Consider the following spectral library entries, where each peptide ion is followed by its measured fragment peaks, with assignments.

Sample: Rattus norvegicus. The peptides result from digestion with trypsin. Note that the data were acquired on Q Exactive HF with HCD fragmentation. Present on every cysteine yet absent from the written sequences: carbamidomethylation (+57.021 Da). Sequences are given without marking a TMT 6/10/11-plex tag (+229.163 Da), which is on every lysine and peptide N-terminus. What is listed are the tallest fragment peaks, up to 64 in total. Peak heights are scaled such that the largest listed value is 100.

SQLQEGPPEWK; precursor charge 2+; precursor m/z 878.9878
114.747(18%)
123.011(17%)
142.857(17%)
177.626(15%)
217.039(47%)
217.059(63%)
217.078(44%)
217.101(20%)
230.170(41%) <tag ion>
304.284(49%)
304.324(32%)
311.265(17%)
317.204(23%) <b1+>
376.278(52%) <y1+>
445.262(54%) <b2+>
558.345(53%) <b3+>
562.358(50%) <y2+>
686.406(52%) <b4+>
692.922(15%)
721.706(18%)
787.460(25%)
788.450(19%) <y4+>
815.451(88%) <b5+>
816.444(28%)
870.463(23%) <parent-NH3++>
872.470(50%) <b6+>
885.504(64%) <y5+>
942.526(100%) <y6+>
1071.565(34%) <y7+>
1195.628(22%) <b9+>
1509.992(19%)
1599.817(33%)
1600.825(45%)
P(correct): 99%

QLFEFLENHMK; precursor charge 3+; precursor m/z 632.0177
101.071(6%) <imm(Q)>
102.056(17%) <imm(E)>
110.072(80%) <imm(H)>
120.081(82%) <imm(F)>
136.076(10%)
215.137(5%)
224.113(5%)
230.171(38%) <tag ion>
243.133(6%) <int. LE>
248.179(8%)
252.106(6%)
322.692(32%) <y3++>
353.678(7%)
354.197(6%)
358.228(18%) <b1+>
362.687(20%)
363.184(8%)
371.198(8%) <y4-NH3++>
374.211(6%)
376.276(97%) <y1+>
379.713(18%) <y4++>
380.208(6%)
435.224(8%)
435.718(7%) <y5-NH3++>
471.314(26%) <b2+>
473.324(7%)
489.363(9%)
507.317(100%) <y2+>
509.308(6%)
520.321(6%)
593.303(6%)
618.383(20%) <b3+>
626.010(13%) <parent-H2O+++>
626.341(42%) <parent-NH3+++>
627.334(7%)
644.377(30%) <y3+>
649.377(8%)
672.358(9%)
680.359(5%)
694.366(11%) <b9++>
719.416(7%)
747.425(72%) <b4+>
758.420(22%) <y4+>
759.410(6%)
781.338(5%)
789.423(5%)
807.437(5%)
860.451(9%)
860.926(6%)
861.438(6%)
866.502(8%) <a5+>
869.462(10%)
869.933(8%)
870.444(16%)
878.472(10%)
887.461(17%) <y5+>
888.446(5%)
894.494(66%) <b5+>
896.478(6%)
1007.577(23%) <b6+>
1136.620(23%) <b7+>
1153.616(6%)
1250.664(24%) <b8+>
1252.627(6%)
P(correct): 99%